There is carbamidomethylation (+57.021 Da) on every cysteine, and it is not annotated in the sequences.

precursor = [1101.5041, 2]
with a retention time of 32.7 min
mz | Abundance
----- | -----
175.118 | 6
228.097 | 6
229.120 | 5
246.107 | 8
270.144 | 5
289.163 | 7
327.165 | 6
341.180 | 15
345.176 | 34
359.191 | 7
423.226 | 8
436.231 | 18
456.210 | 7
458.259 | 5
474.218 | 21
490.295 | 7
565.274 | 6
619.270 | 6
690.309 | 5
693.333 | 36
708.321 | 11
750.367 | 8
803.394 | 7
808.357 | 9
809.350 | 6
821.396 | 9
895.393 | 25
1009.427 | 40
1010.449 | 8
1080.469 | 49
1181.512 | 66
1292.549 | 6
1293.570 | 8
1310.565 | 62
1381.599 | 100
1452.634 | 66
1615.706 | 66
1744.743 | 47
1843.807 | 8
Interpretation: ISSAVEYAAETANSDQEFNR
Estimated confidence: secure
Monoisotopic mass: 2200.9873 Da
Error: +2.9 ppm
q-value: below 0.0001
Source protein: Uncharacterized protein (NEZAVI_LOCUS2354, A0A9P0E2T0)
Residues: 32-51
Taxon: Nezara viridula
Residues the ladder does not order: I1-A4
Peak annotations:
y1: 175.12
internal SSA-H2O: 228.10
internal VE: 229.12
internal SSA: 246.11
b3-H2O: 270.14
y2: 289.16
b4-H2O: 341.18
internal SSAV: 345.18
b4: 359.19
y3: 436.23
b5: 458.26
y4: 565.27
y5: 693.33
b7: 750.37
b8-H2O: 803.39
y6: 808.36
b8: 821.40
y7: 895.39
y8: 1009.43
y9: 1080.47
y10: 1181.51
y11-H2O: 1292.55
y11: 1310.57
y12: 1381.60
y13: 1452.63
y14: 1615.71
y15: 1744.74
y16: 1843.81

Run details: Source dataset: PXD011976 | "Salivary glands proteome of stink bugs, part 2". Species: Nezara viridula. Sample details: material: salivary glands; sex and stage: mature female; extract: soluble protein extract, trypsin digest. Proteins were digested with trypsin. The spectra were recorded on Q Exactive Plus.